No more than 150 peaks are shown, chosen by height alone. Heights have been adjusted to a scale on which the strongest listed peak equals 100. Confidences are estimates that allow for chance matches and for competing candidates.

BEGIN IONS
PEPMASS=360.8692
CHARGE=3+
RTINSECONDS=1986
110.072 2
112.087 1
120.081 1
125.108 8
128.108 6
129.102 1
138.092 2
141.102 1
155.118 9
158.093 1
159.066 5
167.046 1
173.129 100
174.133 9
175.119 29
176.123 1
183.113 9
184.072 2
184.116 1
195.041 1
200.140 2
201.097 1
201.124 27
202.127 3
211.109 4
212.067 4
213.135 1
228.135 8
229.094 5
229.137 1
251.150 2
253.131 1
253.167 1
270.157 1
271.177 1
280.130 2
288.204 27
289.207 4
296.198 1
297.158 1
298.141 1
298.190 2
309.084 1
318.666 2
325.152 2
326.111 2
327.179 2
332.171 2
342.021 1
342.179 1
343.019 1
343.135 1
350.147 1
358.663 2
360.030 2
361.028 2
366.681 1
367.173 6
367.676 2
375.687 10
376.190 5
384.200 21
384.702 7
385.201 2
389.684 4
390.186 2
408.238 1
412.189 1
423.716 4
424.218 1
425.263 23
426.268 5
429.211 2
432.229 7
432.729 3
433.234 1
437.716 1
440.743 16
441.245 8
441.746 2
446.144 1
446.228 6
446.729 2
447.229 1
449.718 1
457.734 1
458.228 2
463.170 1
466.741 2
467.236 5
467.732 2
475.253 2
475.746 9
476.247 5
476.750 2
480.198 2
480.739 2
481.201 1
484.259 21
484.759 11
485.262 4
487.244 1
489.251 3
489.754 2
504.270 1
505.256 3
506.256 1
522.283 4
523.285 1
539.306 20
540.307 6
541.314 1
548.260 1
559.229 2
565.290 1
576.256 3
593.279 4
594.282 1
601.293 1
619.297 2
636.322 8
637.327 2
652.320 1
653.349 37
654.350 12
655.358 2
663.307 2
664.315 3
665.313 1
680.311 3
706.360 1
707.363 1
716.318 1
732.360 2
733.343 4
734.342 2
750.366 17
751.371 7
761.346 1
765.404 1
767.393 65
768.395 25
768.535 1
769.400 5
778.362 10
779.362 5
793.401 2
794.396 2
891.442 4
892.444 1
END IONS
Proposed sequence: LSLNNNHLR
How sure: 0.99
Theoretical neutral mass: 1079.5836 Da
Mass error: +2.0 ppm
Share of listed intensity explained: 78%
Bond coverage: 8 of 8
Protein: Leucine-rich repeat-containing protein 57 (LRRC57, Q8N9N7)
Residues: 90-98
Species: Homo sapiens
Precursor neutral mass: 1079.586 Da
Stretches of unproven order: none
Fragment annotation: 110.072 H immonium; 112.087 R-NH3 immonium; 158.093 y1-NH3; 173.129 a2; 174.133 a2 13C; 175.119 y1; 176.123 y1 13C; 183.113 b2-H2O; 184.116 b2-H2O 13C; 200.140 LN-CO internal; 201.097 NN-CO internal; 201.124 b2; 202.127 b2 13C; 213.135 y3++; 228.135 LN internal; 229.094 NN internal; 229.137 LN internal 13C; 251.150 HL internal; 270.157 y4++; 271.177 y2-NH3; 288.204 y2; 289.207 y2 13C; 296.198 b3-H2O; 318.666 y5-NH3++; 327.179 y5++; 342.179 LNN internal; 343.135 NNN internal; 375.687 y6-NH3++; 376.190 y6-NH3++ 13C; 384.200 y6++; 384.702 y6++ 13C; 385.201 y6++ 13C2; 408.238 y3-NH3; 425.263 y3; 426.268 y3 13C; 429.211 SLNN internal; 432.229 y7-NH3++; 432.729 y7-NH3++ 13C; 433.234 y7-NH3++ 13C2; 440.743 y7++; 441.245 y7++ 13C; 441.746 y7++ 13C2; 475.253 y8-H2O++; 475.746 y8-NH3++; 476.247 y8-NH3++ 13C; 476.750 y8-NH3++ 13C2; 480.198 NNNH internal; 481.201 NNNH internal 13C; 484.259 y8++; 484.759 y8++ 13C; 485.262 y8++ 13C2; 522.283 y4-NH3; 523.285 y4-NH3 13C; 539.306 y4; 540.307 y4 13C; 541.314 y4 13C2; 636.322 y5-NH3; 637.327 y5-NH3 13C; 653.349 y5; 654.350 y5 13C; 655.358 y5 13C2; 750.366 y6-NH3; 751.371 y6-NH3 13C; 765.404 a7; 767.393 y6; 768.395 y6 13C; 769.400 y6 13C2; 793.401 b7

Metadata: Sampled organism(s): Homo sapiens. Precursors were fragmented using HCD.